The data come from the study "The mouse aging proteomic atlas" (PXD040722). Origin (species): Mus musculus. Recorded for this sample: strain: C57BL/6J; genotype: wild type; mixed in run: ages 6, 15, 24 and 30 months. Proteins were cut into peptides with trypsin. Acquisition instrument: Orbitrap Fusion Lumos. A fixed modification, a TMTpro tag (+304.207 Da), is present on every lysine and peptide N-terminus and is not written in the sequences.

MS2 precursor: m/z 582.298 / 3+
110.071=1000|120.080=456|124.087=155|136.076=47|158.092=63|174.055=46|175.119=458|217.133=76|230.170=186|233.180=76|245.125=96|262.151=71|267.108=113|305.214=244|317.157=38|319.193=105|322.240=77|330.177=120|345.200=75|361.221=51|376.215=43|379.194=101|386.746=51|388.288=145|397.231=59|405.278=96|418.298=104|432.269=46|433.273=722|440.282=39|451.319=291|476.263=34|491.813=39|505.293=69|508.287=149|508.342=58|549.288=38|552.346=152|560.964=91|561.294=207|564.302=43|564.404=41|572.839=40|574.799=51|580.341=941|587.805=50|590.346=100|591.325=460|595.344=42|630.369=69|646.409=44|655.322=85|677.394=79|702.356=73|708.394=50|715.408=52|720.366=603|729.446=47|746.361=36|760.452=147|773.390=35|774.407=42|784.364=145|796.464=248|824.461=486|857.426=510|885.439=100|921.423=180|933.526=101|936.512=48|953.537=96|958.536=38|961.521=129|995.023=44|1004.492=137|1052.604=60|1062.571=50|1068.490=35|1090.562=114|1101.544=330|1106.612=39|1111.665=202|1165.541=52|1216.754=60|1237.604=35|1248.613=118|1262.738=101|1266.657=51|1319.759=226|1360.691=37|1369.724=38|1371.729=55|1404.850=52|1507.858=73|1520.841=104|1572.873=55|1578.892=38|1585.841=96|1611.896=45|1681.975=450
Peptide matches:
1) QFPFHEM[+15.9949]FVSR (99%)
Modified residues: oxidation on M7
Backbone bonds with an ion: 10 of 10
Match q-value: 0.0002
Organism: Mus musculus
Observed mass: 1743.872 Da
Interpreted peaks:
- immonium H, 110.07
- b2+, 580.34
- b1+, 433.27
- y6-CH4SO+, 720.37
- y7-CH4SO+, 857.43
- b4+, 824.46
- y5-CH4SO+, 591.33
- y1+, 175.12
- immonium F, 120.08
- y9-CH4SO+, 1101.54
- a4+, 796.46
- tag ion, 305.21
- y7+, 921.42
- a2+, 552.35
- y4+, 508.29
- y6+, 784.36
- y8-CH4SO+, 1004.49
- b5+, 961.52
- y10-CH4SO+, 1248.61
- b6+, 1090.56
- a5+, 933.53
- y2-NH3+, 245.13
- a1+, 405.28
- prec-CH4SO+++, 560.96
- y5+, 655.32
- b3+, 677.39
- y2+, 262.15
- y1-NH3+, 158.09
- y9+, 1165.54
- y3+, 361.22
- a6+, 1062.57
- y8+, 1068.49
- b7+, 1237.60